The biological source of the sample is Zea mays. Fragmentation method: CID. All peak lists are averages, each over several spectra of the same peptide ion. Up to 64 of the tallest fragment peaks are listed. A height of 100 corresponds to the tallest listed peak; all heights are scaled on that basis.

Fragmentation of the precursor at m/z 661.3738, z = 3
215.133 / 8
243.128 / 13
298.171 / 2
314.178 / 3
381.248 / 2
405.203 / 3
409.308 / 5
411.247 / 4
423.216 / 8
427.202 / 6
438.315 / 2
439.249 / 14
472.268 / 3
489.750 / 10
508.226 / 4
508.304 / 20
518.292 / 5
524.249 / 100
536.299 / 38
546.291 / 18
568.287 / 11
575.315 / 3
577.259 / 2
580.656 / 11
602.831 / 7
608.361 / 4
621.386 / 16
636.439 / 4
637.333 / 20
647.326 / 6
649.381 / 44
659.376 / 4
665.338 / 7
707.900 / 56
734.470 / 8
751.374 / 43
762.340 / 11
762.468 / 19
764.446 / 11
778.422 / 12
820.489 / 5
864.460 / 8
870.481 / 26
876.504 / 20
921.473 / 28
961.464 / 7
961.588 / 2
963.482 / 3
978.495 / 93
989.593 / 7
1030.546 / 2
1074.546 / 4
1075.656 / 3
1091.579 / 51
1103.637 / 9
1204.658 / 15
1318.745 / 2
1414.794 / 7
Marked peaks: 215.133 a2; 243.128 b2; 423.216 internal PDLP; 427.202 y3; 439.249 internal DLPL; 489.750 y9^2; 524.249 y4; 536.299 internal PDLPL; 546.291 y10^2; 568.287 b5; 580.656 y16^3; 602.831 y11^2; 637.333 y5; 647.326 b6-18; 649.381 internal PDLPLI; 659.376 y12^2; 665.338 b6; 707.900 y13^2; 751.374 y6; 764.446 y14^2; 778.422 b7; 864.460 y7; 870.481 y16^2; 921.473 y8; 961.464 y9-17; 978.495 y9; 1074.546 y10-17; 1091.579 y10; 1204.658 y11; 1414.794 y13
Top hit: LEPDLPLIIGGINIPHDR (99%)
Modified residues: none
Chemical formula: C90H148N24O26
Calculated mass: 1981.0997 Da
Cleavages seen: 13 of 17
Residues whose order the peaks leave open: L1-E2, P3-D4, H16-R18